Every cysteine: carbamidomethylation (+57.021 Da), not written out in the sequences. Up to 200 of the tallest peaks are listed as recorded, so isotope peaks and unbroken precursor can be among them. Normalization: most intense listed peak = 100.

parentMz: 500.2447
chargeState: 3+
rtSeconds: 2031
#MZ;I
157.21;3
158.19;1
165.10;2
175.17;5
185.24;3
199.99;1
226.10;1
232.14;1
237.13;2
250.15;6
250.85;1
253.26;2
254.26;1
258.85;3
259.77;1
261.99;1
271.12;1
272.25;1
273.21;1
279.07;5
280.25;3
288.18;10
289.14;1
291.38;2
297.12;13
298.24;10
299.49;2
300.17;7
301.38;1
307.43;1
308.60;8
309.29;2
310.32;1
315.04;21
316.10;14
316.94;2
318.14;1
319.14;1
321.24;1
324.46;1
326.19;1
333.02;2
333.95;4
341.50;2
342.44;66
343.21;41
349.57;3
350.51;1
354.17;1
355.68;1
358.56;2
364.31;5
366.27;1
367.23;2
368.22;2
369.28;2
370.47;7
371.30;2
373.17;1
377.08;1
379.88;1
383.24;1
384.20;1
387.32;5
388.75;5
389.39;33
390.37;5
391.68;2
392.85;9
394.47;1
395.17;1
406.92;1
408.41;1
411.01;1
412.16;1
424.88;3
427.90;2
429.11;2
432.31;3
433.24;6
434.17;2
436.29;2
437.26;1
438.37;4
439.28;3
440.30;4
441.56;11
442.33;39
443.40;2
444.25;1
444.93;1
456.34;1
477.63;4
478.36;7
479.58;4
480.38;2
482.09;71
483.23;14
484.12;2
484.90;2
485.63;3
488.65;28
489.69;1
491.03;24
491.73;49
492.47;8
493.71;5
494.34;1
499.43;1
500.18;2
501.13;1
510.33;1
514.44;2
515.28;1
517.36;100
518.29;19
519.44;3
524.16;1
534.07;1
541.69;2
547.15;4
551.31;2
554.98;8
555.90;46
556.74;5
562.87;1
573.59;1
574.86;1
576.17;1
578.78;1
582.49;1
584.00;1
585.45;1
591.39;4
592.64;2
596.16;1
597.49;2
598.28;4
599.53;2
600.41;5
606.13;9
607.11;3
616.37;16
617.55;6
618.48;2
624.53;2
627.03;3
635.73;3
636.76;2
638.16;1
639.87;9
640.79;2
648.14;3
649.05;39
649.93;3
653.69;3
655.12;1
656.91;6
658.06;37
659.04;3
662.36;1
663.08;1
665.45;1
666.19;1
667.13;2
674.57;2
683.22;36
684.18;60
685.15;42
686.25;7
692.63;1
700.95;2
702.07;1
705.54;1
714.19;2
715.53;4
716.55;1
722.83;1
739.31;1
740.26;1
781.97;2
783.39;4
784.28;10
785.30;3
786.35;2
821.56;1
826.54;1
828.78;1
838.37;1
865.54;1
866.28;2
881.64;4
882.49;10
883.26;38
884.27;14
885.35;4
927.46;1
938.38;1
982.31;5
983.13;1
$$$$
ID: FCQFHYVQELK
Certainty: 80%
Could also be: none
Measured neutral mass: 1497.712 Da
Identified fragments: y4 (517.36); b7(2+) (491.73); b8(2+) (555.90); b6(2+) (442.33); b6 (883.26); y3 (389.39); y4 M+1 (518.29); y5 (616.37); b6 M+1 (884.27); y5(2+) (308.60); y5 M+1 (617.55); b3 (436.29)

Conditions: Origin (species): Arabidopsis thaliana. The digesting enzyme was trypsin. For these measurements the instrument was LTQ Orbitrap and fragmentation was done by CID. Fragments were measured at unit resolution, so match them within 0.5 m/z.